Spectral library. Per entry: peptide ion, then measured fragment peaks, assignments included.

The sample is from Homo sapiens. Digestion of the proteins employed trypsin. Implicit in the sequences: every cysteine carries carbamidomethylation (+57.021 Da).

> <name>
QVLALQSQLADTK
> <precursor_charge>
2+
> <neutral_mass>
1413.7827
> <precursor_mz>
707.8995
m/z (Th),abundance,assignment
115.4808,3,
211.1108,5,b2-NH3
228.1311,4,b2
242.1488,3,internal LQ
248.1617,16,y2
248.1695,11,
277.1277,4,
284.1991,4,internal VLA
297.1228,3,
298.2192,7,
299.1757,5,
302.1385,3,
313.5431,4,
315.1955,3,
323.2091,12,b3-H2O
324.1896,39,b3-NH3
329.1819,4,y6-H2O++
334.1718,4,
341.2160,17,b3
345.1808,4,y3-H2O
362.1804,6,
363.1880,22,y3
364.2156,4,
368.2394,4,
372.2214,3,
394.1858,3,
394.2450,8,b4-H2O
395.2304,66,b4-NH3
400.2216,6,internal ALQS
412.2553,22,b4
418.2462,4,
422.2073,5,
426.2699,9,internal LALQ
428.2084,3,
434.2226,27,y4
436.7272,4,y8-H2O++
437.2341,7,
440.2182,11,
458.2511,4,
480.2098,5,
480.3195,6,
483.2321,4,
493.2736,3,y9-H2O++
493.7571,4,y9-NH3++
494.2620,5,y9-NH3++ 13C
496.3086,4,
497.3524,4,
499.2282,6,
502.7743,3,
507.3225,8,b5-H2O
508.3103,7,b5-NH3
511.2523,5,
512.2485,4,
514.2347,3,
525.3361,5,b5
526.3421,5,
527.2468,3,
528.2781,11,
532.2532,4,
540.3137,6,
547.3090,17,y5
552.3044,4,
601.3650,3,
602.6925,3,
617.3290,4,
630.2983,5,
641.3577,6,
648.8594,4,
653.3996,4,b6
658.3422,13,y6-NH3
674.3781,7,
679.2456,4,
698.0961,4,
698.8909,54,prec-H2O++
699.4315,6,
699.9186,4,
712.3801,4,
756.3811,6,
757.3239,4,
757.4020,3,
762.3960,52,y7
806.4619,3,
850.4702,5,b8-H2O
856.4497,4,
857.4120,4,
869.3959,9,
872.4489,4,y8-H2O
873.4295,21,y8-NH3
885.5086,3,
890.4534,76,y8
926.3503,3,
968.5123,4,
983.4960,3,
1003.5486,59,y9
1034.5864,6,b10-H2O
1054.3488,5,
1056.5743,6,y10-H2O
1074.5811,70,y10
1187.6669,100,y11
1396.7770,96,
//
Match probability: 0.99